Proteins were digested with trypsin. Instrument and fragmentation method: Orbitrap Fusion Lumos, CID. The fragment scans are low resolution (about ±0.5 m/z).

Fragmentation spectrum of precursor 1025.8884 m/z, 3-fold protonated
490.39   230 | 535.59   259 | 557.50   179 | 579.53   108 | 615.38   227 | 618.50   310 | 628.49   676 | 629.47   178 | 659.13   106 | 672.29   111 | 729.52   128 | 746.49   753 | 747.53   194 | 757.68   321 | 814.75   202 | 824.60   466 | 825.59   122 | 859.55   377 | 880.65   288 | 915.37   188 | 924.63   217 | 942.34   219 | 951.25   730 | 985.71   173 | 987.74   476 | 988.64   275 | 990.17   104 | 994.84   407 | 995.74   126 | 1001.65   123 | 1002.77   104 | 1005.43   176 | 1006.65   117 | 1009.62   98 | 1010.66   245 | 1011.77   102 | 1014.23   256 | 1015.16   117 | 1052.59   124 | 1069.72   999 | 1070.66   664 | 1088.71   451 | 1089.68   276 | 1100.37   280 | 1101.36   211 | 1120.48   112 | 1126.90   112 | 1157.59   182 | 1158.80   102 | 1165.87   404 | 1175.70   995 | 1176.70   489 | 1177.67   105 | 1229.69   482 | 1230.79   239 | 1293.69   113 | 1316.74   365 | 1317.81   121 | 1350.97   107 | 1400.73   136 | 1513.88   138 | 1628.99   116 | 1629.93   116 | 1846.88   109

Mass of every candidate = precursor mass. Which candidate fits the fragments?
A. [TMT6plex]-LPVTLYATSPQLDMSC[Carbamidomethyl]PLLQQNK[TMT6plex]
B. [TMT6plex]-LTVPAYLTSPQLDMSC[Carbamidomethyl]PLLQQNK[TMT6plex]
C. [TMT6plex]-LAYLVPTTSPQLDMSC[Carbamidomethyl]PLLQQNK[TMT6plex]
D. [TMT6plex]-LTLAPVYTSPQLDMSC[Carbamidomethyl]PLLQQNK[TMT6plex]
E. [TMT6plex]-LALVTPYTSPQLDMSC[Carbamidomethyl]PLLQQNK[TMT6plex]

Answer: D
b and y ions matched: 19 for A, 20 for B, 19 for C, 23 for D and 21 for E.

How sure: confident, 99%
Fragment assignments: y2 = 490.39, y3 = 618.50, y4 = 746.49, y5 = 859.55, y7 = 1069.72, y7^2 = 535.59, y8 = 1229.69, y8^2 = 615.38, y9 = 1316.74, y9^2 = 659.13, y14^2 = 951.25, y15^2 = 994.84, y17^2 = 1126.90, b3 = 557.50, b4 = 628.49, b6 = 824.60, b7 = 987.74, b8 = 1088.71, b9 = 1175.70, b11 = 1400.73, b12 = 1513.88, b12^2 = 757.68, b13 = 1628.99, b14^2 = 880.65, b19^2 = 1165.87, b21^2 = 1293.69, b22^2 = 1350.97, y4-NH3 = 729.52, y15-H2O^2 = 985.71, b17^2 or y7-NH3 = 1052.59, b4 isotope = 629.47, y4 isotope = 747.53, b6 isotope = 825.59, b7 isotope = 988.64, y7 isotope = 1070.66, b8 isotope = 1089.68, b9 isotope = 1176.70, y8 isotope = 1230.79, y9 isotope = 1317.81, b13 isotope = 1629.93